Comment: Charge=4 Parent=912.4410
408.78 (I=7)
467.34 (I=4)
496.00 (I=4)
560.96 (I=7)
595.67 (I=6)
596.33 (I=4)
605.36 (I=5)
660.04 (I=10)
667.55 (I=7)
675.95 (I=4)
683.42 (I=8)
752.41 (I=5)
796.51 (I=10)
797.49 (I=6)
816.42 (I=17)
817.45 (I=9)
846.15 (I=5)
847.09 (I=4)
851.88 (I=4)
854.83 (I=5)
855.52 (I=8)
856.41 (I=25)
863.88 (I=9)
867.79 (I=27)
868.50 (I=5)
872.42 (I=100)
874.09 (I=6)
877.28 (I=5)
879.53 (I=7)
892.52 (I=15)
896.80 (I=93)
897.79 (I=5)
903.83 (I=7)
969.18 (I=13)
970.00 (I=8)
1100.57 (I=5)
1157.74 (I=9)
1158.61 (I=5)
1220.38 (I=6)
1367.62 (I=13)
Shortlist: none found
Observed mass: 3645.735 Da

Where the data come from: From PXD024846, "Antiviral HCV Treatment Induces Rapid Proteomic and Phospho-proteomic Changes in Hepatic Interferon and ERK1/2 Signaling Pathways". Species sampled: Homo sapiens. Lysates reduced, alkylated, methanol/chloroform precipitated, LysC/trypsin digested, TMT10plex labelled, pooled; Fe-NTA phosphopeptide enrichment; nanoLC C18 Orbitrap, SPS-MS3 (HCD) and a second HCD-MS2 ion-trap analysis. Experimental condition: material: liver biopsy; clinical group: chronic hepatitis C virus infection; treatment: before and after direct-acting antiviral therapy mixed in TMT plex. Instrument = Orbitrap Fusion. Fragment masses are of low resolution, good to about 0.5 m/z.